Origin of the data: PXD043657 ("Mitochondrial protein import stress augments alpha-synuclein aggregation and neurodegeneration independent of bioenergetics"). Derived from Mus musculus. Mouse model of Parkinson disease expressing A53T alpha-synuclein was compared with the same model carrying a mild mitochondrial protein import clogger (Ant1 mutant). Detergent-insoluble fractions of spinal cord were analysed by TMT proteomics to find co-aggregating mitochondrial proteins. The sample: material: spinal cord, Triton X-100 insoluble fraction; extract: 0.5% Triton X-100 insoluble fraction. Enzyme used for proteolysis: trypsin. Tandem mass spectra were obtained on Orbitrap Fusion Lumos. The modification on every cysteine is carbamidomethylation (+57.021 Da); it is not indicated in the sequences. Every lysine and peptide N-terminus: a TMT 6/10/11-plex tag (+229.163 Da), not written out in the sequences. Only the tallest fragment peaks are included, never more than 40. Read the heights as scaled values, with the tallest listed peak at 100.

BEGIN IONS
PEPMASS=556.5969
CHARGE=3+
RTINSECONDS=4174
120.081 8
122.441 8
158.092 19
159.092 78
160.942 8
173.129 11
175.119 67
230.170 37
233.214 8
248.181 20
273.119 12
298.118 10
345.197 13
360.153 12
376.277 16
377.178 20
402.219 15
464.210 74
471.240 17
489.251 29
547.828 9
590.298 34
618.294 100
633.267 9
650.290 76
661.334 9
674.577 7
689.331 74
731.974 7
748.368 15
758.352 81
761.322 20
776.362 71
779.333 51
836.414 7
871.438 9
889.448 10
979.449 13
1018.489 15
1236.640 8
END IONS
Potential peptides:
  DGSEASLEWSSDR - 0.99
Chemical formula: C66[13C]4H107N18[15N]O28
Mass error: +3.1 ppm
Bond coverage: 11 of 12
Organism: Mus musculus
Peak identities:
618.294 b4
758.352 b6-H2O
159.092 immonium W
650.290 y5
464.210 y4
689.331 b5
776.362 b6
175.119 y1
779.333 y6
230.170 whole tag
590.298 a4
489.251 b3
761.322 y6-H2O
377.178 y3
158.092 y1-NH3
471.240 b3-H2O
748.368 a6
1018.489 b8
402.219 b2
345.197 b1
979.449 y8
273.119 y2-NH3
360.153 y3-NH3
889.448 b7
661.334 a5
871.438 b7-H2O
633.267 y5-NH3